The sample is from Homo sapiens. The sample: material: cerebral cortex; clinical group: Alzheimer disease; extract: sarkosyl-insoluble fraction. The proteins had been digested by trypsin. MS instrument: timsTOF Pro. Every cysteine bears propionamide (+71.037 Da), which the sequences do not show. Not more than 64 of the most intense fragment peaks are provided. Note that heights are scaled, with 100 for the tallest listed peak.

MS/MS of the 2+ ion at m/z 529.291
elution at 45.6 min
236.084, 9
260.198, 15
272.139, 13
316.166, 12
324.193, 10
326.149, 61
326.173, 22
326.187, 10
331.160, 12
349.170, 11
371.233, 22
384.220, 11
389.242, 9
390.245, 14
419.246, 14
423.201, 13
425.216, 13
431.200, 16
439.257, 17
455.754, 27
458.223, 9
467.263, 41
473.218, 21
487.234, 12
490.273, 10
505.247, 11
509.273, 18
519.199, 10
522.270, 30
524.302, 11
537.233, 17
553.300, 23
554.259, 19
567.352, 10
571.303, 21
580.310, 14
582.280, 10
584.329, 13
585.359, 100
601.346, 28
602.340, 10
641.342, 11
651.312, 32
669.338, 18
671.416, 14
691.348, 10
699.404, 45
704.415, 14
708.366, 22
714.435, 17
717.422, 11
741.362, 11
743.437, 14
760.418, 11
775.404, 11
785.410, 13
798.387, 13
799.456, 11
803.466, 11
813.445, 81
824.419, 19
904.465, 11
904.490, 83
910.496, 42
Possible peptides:
* FPNNPVELK (prob. 99%)
Mods: none
Protein: Dystonin (DST, Q03001)
Protein's organism: Homo sapiens
Neutral mass: 1056.567 Da
Specificity: one end was not made by the enzyme
Stretches of unproven order: P5-V6, L8-K9
Assigned peaks: 260.198 -> y2, 389.242 -> y3, 585.359 -> y5, 699.404 -> y6, 813.445 -> y7, 910.496 -> y8, 455.754 -> y8^2+, 473.218 -> b4, 669.338 -> b6, 798.387 -> b7, 371.233 -> y3-H2O, 567.352 -> y5-H2O, 641.342 -> a6, 326.149 -> internal-PNN, 326.173 -> internal-PVE, 423.201 -> internal-PNNP, 425.216 -> internal-NNPV, 439.257 -> internal-PVEL, 522.270 -> internal-PNNPV, 651.312 -> internal-PNNPVE